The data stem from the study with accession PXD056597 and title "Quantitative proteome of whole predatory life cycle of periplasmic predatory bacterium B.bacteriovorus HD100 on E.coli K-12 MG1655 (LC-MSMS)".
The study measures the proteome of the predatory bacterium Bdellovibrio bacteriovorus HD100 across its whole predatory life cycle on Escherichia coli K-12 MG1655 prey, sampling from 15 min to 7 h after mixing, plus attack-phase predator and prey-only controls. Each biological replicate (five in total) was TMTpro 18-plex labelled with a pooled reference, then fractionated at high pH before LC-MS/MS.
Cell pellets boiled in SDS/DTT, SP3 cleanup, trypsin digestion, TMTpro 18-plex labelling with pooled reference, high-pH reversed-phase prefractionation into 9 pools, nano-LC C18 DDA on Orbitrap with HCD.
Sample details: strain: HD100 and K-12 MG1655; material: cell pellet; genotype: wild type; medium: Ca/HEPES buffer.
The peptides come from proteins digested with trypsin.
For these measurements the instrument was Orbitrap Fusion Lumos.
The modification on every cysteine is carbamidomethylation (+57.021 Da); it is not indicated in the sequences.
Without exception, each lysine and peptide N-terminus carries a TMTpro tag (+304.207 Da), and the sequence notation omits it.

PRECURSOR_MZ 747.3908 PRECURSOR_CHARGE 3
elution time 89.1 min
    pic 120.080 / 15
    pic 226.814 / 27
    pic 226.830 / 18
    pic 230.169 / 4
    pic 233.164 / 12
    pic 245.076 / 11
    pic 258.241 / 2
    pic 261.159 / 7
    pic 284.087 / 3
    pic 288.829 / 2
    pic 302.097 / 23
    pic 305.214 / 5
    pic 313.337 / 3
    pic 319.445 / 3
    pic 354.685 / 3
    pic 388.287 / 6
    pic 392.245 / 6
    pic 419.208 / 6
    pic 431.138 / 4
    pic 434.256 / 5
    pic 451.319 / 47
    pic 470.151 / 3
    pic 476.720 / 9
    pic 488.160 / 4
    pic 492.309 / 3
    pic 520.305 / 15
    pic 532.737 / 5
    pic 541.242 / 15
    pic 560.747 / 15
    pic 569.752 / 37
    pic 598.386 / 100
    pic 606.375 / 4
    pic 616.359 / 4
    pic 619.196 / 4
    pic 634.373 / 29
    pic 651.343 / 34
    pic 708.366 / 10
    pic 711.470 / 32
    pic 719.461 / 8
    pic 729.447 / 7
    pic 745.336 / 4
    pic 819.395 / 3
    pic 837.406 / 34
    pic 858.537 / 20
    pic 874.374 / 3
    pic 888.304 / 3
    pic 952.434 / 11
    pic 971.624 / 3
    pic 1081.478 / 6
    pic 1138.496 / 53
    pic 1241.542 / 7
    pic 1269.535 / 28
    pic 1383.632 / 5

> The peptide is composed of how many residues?
The peptide has 14 residues.

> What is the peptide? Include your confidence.
#1 SQMGEDEGMLFIFK 99%

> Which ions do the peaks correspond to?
[(598.39, "y2+"), (1138.50, "b8+"), (451.32, "y1+"), (651.34, "b3+"), (837.41, "b5+"), (711.47, "y3+"), (1269.54, "b9+"), (302.10, "int. GED"), (858.54, "y4+"), (520.31, "b2+"), (120.08, "Imm-F"), (233.16, "int. LF-CO"), (952.43, "b6+"), (245.08, "int. ED"), (708.37, "b4+"), (1241.54, "a9+"), (261.16, "int. LF"), (1081.48, "b7+"), (392.25, "b1+"), (305.21, "whole tag"), (431.14, "int. GEDE"), (284.09, "int. GED-H2O"), (492.31, "a2+"), (971.62, "y5+"), (819.40, "b5-H2O+")]

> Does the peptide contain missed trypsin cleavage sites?
None.

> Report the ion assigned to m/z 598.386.
At m/z 598.386: y2+, corresponding to the last 2 residues (FK), charge 1+.